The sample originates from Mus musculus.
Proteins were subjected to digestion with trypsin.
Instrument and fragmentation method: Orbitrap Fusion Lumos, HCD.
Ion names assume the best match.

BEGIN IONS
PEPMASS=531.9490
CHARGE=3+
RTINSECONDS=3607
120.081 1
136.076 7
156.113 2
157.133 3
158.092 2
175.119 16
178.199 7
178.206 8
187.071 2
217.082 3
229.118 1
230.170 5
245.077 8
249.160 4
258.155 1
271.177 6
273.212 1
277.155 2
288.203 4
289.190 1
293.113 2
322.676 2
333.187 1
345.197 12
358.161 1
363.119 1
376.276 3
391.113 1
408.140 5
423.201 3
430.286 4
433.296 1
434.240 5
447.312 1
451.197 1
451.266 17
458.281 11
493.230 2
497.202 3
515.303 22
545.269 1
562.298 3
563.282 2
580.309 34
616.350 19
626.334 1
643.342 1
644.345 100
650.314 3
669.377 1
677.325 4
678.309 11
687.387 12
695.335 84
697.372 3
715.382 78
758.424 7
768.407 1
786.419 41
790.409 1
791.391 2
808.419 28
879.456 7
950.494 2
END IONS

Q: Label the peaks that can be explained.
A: 136.08 is immonium Y, 158.09 is y1-NH3, 175.12 is y1, 187.07 is internal GE, 217.08 is internal N(deam)E-CO, 229.12 is internal LN(deam), 230.17 is cleaved tag, 245.08 is internal N(deam)E, 249.16 is internal YL-CO, 271.18 is y2-NH3, 277.16 is internal YL, 288.20 is y2, 293.11 is internal EY, 345.20 is b1, 358.16 is internal LN(deam)E, 408.14 is internal N(deam)EY, 430.29 is a2, 434.24 is y3-NH3, 451.27 is y3, 458.28 is b2, 515.30 is b3, 562.30 is y4-H2O, 563.28 is y4-NH3, 580.31 is y4, 616.35 is a4, 626.33 is b4-H2O, 644.35 is b4, 677.33 is y5-H2O, 678.31 is y5-NH3, 687.39 is a5, 695.34 is y5, 697.37 is b5-H2O, 715.38 is b5, 758.42 is a6, 768.41 is b6-H2O, 786.42 is b6, 790.41 is y6-H2O, 791.39 is y6-NH3, 808.42 is y6, 879.46 is y7, 950.49 is y8

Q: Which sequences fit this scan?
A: (tmt)-DLGEAALN(deam)EYLR (very high, 99%)

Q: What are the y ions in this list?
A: y1, y2, y3, y4, y5, y6, y7 and y8.

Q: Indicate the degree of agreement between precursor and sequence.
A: The error is +0.2 ppm relative to the theoretical m/z of 531.9489.

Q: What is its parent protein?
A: Cytosolic 10-formyltetrahydrofolate dehydrogenase (Aldh1l1, Q8R0Y6), residues 883 to 894.